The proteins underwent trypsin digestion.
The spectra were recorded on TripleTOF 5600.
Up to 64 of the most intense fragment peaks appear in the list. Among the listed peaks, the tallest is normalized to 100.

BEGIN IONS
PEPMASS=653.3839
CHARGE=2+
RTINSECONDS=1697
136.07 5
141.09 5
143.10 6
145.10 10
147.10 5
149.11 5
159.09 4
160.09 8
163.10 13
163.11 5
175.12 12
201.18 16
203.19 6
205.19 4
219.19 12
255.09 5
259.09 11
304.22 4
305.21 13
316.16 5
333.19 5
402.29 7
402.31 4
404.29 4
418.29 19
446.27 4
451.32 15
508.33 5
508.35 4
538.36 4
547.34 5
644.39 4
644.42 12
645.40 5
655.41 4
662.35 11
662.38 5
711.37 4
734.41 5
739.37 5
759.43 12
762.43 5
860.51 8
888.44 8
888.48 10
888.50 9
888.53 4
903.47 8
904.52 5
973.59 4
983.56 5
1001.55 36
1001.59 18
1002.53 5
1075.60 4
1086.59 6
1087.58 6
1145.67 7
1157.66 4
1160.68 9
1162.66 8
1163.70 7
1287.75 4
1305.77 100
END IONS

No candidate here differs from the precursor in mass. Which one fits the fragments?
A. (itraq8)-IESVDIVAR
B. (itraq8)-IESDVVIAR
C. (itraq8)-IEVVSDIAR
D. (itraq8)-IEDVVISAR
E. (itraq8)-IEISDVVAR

Answer: D

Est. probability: 0.99
What each peak is:
p 1305.77
b1 418.29
tag ion 305.21
y6 644.42
y7 759.43
y1 175.12
y8 888.48
b5 860.51
y3-NH3 316.16
y3 333.19
b2 547.34
b3 662.38
y4 446.27
p-H2O++ 644.39
b6 973.59